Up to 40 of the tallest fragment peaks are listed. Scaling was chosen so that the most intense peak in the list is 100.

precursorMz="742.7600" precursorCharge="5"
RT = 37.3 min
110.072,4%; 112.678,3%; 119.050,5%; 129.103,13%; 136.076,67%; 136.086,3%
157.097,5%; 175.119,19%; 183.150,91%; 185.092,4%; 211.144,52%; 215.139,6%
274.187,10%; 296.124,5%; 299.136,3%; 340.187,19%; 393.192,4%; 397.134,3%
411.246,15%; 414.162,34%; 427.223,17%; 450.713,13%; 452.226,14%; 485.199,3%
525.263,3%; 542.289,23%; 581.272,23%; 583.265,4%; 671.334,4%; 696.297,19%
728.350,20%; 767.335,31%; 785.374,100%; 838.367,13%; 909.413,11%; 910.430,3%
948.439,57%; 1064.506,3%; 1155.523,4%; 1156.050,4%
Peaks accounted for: {"175.119": "y1 +R", "274.187": "y2 +V", "411.246": "y3 +H", "542.289": "y4 +M", "671.334": "y5 +E", "728.350": "y6 +G", "785.374": "y7 +G", "393.192": "y7++", "948.439": "y8 +Y", "211.144": "b2 +PL", "340.187": "b3 +E", "427.223": "b4 +S", "525.263": "y4-NH3", "183.150": "a2", "157.097": "internal SP-CO", "185.092": "internal SP", "299.136": "internal PSN", "414.162": "internal PSND", "583.265": "internal PNHYA", "110.072": "immonium H", "136.076": "immonium Y"}
Proposed peptide: PLESPPPYRPDEFKPNHYAPSNDIYGGEMHVR, very likely, 90%
PTMs: none; Elemental formula: C167H241N45O50S; Monoisotopic mass: 3708.7420 Da; Error: +5.8 ppm; Cleavages seen: 11 of 31; Protein: Occludin (OCLN, Q16625); Position in protein: 5-36; Organism: Homo sapiens; Measured neutral mass: 3708.764 Da; Residues the ladder does not order: P1-L2, P5-I24
Probably mixed in: LDKELDDYREESEEYM[Oxidation]AAADEYNR (4+, m/z 743.32): y3 452.226, y4 581.272, y5 696.297, y6 767.335, y7 838.367, y8 909.413

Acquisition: Source organism: Homo sapiens. The protease used was trypsin. Peptides were fragmented with HCD.